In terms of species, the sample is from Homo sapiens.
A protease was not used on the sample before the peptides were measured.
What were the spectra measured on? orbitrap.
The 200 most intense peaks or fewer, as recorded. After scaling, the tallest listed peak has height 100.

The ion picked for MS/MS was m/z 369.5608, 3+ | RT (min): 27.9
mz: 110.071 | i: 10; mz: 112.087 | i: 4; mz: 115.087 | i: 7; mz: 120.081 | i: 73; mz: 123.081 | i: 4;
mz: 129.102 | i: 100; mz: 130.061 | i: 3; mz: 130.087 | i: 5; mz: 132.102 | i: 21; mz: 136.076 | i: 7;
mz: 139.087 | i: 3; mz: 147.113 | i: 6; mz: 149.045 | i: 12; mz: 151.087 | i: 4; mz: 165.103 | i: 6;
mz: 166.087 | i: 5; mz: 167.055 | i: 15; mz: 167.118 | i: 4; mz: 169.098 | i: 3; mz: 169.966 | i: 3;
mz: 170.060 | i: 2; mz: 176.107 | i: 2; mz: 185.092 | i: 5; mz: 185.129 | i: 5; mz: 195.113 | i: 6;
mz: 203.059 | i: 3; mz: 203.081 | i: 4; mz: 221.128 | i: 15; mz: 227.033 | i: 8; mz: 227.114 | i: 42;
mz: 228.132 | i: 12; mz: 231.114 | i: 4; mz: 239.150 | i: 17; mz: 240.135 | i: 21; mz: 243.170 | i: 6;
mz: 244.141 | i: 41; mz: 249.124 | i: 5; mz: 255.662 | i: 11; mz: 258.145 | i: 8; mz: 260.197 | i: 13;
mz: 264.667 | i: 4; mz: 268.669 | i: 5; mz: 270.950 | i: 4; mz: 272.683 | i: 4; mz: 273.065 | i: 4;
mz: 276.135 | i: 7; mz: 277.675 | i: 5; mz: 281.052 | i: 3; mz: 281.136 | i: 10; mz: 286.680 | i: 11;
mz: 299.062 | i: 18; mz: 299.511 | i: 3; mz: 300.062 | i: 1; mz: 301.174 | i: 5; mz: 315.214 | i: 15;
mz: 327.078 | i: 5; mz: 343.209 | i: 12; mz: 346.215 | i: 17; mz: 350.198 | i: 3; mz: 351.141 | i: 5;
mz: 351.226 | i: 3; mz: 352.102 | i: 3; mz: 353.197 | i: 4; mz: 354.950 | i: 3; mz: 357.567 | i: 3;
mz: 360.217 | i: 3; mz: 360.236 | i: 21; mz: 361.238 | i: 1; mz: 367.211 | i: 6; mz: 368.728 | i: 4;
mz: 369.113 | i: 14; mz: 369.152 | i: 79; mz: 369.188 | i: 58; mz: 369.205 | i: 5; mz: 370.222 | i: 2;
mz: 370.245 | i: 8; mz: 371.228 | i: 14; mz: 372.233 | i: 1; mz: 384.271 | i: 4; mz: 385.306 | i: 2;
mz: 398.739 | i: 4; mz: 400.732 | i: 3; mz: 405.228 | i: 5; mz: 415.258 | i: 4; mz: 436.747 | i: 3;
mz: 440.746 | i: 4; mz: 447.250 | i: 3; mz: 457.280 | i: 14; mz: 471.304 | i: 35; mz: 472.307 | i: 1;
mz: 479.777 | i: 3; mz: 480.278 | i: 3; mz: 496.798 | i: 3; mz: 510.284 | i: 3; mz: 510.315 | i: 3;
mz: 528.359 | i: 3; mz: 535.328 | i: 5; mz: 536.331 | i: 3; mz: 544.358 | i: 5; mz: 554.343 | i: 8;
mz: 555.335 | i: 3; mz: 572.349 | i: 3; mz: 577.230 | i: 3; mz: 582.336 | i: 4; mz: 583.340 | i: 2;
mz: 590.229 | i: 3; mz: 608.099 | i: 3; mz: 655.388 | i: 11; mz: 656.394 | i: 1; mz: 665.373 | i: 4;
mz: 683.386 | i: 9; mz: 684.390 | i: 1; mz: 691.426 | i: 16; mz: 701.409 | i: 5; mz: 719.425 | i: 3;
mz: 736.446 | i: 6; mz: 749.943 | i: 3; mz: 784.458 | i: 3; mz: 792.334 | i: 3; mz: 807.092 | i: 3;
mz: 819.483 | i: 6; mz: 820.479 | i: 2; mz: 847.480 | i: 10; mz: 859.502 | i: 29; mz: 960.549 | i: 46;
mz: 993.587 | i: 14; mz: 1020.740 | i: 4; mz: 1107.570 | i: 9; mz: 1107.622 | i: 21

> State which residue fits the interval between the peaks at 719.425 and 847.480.
A gap of 128.055 fits glutamine (Q), residue mass 128.059.

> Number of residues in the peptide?
Its length is 9 residues.

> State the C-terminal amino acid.
L/I, leucine or isoleucine.

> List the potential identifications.
SRVKTFQKL, 99%

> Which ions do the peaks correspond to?
132.102 → y1
260.197 → y2
535.328 → y4
244.141 → b2
343.209 → b3
471.304 → b4
572.349 → b5
286.680 → b5^2
719.425 → b6
360.217 → b6^2
847.480 → b7
243.170 → y2-NH3
370.245 → y3-H2O
371.228 → y3-NH3
227.114 → b2-NH3
554.343 → b5-H2O
277.675 → b5-H2O^2
701.409 → b6-H2O
479.777 → b8-NH3^2
315.214 → a3
544.358 → a5
691.426 → a6
819.483 → a7
384.271 → RVK internal
112.087 → imm R-NH3
120.081 → imm F
372.233 → y3-NH3 13C
472.307 → b4 13C
536.331 → y4 13C
820.479 → a7 13C

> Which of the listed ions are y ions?
y1, y2 and y4.

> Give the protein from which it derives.
WD repeat-containing protein 43 (WDR43, Q15061), residues 557 to 565.